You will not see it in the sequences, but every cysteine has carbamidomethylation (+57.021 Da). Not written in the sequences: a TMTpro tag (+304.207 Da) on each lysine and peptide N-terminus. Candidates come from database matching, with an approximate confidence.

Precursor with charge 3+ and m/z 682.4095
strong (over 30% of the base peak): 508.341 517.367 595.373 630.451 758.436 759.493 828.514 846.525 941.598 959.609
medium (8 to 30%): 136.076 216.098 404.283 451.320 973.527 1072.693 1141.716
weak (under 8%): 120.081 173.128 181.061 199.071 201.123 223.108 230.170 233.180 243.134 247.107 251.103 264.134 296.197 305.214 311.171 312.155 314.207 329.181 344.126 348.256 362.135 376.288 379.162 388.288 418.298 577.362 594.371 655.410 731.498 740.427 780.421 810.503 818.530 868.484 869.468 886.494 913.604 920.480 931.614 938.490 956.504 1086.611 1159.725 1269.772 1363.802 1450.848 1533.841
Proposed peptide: VILESLLSQYSGK
Confidence in the match: firm
Chemical formula: C81[13C]14H159N17[15N]4O27
Error: +0.1 ppm
Share of listed intensity explained: 93%
Bond coverage: 12 of 12
Observed mass: 2044.207 Da
Order taken from the database: none
Annotation:
| m/z | ion |
|---|---|
| 136.076 | imm. Y |
| 173.128 | int. SL-CO |
| 201.123 | int. SL |
| 216.098 | int. SQ |
| 223.108 | int. YS-CO |
| 243.134 | int. LE |
| 251.103 | int. YS |
| 296.197 | int. SLL-H2O |
| 305.214 | whole tag |
| 311.171 | int. LSQ-H2O |
| 314.207 | int. SLL |
| 329.181 | int. LSQ |
| 376.288 | a1 |
| 379.162 | int. SQY |
| 404.283 | b1 |
| 451.320 | y1 |
| 508.341 | y2 |
| 517.367 | b2 |
| 577.362 | y3-H2O |
| 595.373 | y3 |
| 630.451 | b3 |
| 731.498 | a4 |
| 740.427 | y4-H2O |
| 758.436 | y4 |
| 759.493 | b4 |
| 818.530 | a5 |
| 828.514 | b5-H2O |
| 846.525 | b5 |
| 868.484 | y5-H2O |
| 869.468 | y5-NH3 |
| 886.494 | y5 |
| 931.614 | a6 |
| 941.598 | b6-H2O |
| 956.504 | y6-NH3 |
| 959.609 | b6 |
| 973.527 | y6 |
| 1072.693 | b7 |
| 1086.611 | y7 |
| 1141.716 | b8-H2O |
| 1159.725 | b8 |
| 1269.772 | b9-H2O |
| 1450.848 | b10 |

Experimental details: Source organism: Rattus norvegicus. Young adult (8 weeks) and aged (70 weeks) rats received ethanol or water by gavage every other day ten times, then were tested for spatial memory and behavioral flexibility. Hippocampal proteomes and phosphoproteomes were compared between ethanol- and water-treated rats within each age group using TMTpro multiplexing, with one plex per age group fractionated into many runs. The sample: material: hippocampus; time: aged (70 weeks old at start); tmt mix: ethanol gavage and water gavage rats; fraction: 1. Digestion: trypsin. Acquisition was done on Q Exactive HF.